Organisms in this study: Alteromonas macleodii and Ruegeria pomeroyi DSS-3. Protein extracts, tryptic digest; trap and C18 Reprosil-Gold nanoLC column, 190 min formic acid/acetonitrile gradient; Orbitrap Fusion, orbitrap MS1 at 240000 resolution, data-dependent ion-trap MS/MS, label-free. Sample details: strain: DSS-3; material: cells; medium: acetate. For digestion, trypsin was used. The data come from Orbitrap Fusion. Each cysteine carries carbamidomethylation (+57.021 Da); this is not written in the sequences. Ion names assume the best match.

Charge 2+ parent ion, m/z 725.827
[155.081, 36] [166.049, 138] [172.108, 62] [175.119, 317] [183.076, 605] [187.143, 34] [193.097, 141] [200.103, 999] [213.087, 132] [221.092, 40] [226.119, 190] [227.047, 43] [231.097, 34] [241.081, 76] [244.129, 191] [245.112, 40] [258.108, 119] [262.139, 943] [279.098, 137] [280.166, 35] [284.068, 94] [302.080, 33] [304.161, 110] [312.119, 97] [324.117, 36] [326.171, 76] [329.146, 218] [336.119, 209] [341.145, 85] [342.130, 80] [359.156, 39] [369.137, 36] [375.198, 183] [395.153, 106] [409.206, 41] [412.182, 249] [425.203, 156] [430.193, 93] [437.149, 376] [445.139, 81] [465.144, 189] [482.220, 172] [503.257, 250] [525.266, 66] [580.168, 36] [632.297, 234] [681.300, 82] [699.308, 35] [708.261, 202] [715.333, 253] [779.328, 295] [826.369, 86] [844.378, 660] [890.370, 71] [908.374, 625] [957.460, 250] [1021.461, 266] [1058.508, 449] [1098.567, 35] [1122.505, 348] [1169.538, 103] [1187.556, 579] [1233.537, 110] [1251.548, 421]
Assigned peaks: 175.119 -> y1 +R, 304.161 -> y2 +E, 375.198 -> y3 +A, 503.257 -> y4 +Q, 632.297 -> y5 +E, 779.328 -> y6 +M(ox), 908.374 -> y7 +E, 1021.461 -> y8 +I, 1122.505 -> y9 +T, 1251.548 -> y10 +E, 200.103 -> b2 +AQ, 329.146 -> b3 +E, 430.193 -> b4 +T, 715.333 -> y6-CH4SO, 844.378 -> y7-CH4SO, 890.370 -> y7-H2O, 957.460 -> y8-CH4SO, 1058.508 -> y9-CH4SO, 1187.556 -> y10-CH4SO, 1233.537 -> y10-H2O, 681.300 -> y11-H2O^2, 183.076 -> b2-NH3, 312.119 -> b3-NH3, 412.182 -> b4-H2O, 525.266 -> b5-H2O, 172.108 -> a2, 213.087 -> ET-H2O internal, 231.097 -> ET internal, 258.108 -> QE internal, 341.145 -> QET-H2O internal, 359.156 -> QET internal
Putative peptide: AQETIEM(ox)EQAER (high)
PTMs: oxidation on M7; Intensity explained: 66%; Bonds covered: 10 of 11; Protein match: Signal recognition particle protein (ffh, Q5LNF9); Location: 308-319; Species: Ruegeria pomeroyi; Residues whose order the peaks leave open: A1-Q2